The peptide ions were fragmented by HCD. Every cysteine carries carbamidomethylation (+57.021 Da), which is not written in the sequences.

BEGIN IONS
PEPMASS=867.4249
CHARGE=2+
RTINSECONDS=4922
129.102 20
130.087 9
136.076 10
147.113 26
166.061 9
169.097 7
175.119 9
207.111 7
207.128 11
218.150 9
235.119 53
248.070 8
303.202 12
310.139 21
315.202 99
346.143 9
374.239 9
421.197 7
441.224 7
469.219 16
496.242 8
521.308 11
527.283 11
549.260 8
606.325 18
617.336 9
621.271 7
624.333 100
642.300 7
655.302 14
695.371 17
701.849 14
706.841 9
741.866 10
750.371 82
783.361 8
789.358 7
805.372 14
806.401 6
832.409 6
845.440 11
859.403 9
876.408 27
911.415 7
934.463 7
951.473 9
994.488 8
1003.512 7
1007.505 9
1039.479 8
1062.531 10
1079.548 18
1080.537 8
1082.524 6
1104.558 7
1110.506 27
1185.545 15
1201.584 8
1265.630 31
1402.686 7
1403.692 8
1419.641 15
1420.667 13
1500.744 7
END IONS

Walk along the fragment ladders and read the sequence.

The uncharged mass of the precursor at m/z 867.4249 (2+) is 1732.835 Da.

y fragments, read from the C-terminus, starting with one water and one proton (19.018):
y1 147.113: +128.095 = K
y2 218.150: +71.037 = A
y3 315.202: +97.052 = P
y5 527.283: +212.081 = perhaps D + P (order unknown)
y6 624.333: +97.050 = P
y7 695.371: +71.038 = A
y 1079.548: +384.177 = a stretch of undetermined residues
y 1265.630: +186.082 = W
y 1402.686: +137.056 = H
Interval from the last y ion to the full peptide (MH+): 331.16 = a stretch of undetermined residues

b ions in order from the N-terminus, measured from a proton (1.007):
b 469.219: +468.212 = a stretch of undetermined residues
b 655.302: +186.083 = W
b 783.361: +128.059 = Q
b 911.415: +128.054 = Q
b 1039.479: +128.064 = Q
b 1110.506: +71.027 = A
b 1419.641: +309.135 = a stretch of undetermined residues
From the final b ion to the full peptide (MH+, water subtracted): 296.19 = a stretch of undetermined residues

Partial sequence: <331.16>HWQQQAP<212.081>PAK.

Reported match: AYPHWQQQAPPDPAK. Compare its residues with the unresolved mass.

331.16 Da is AYP, whose residues add up to 331.153.
212.081 Da is PD, whose residues add up to 212.080.
Calculated mass 1732.832 Da; observed 1732.835 Da.

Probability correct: 99%
Peak labels: y1 +K at 147.113; y2 +A at 218.150; y3 +P at 315.202; y5 +PD at 527.283; y6 +P at 624.333; y7 +A at 695.371; y10 +QQQ at 1079.548; y11 +W at 1265.630; y12 +H at 1402.686; y12²⁺ at 701.849; y13²⁺ +P at 750.371; b4 at 469.219; b5 +W at 655.302; b6 +Q at 783.361; b7 +Q at 911.415; b8 +Q at 1039.479; b9 +A at 1110.506; b12 +PPD at 1419.641; y1-H2O at 129.102; y1-NH3 at 130.087; y6-H2O at 606.325; y8-NH3 at 806.401; y9-NH3 at 934.463; y13-NH3²⁺ at 741.866; a2 at 207.111; a4 at 441.224; int AP at 169.097; int PH at 235.119; int PPD at 310.139; int PHW at 421.197; int PHWQ at 549.260; int PHWQQQ at 805.372; imm Y at 136.076; y12 M+1 at 1403.692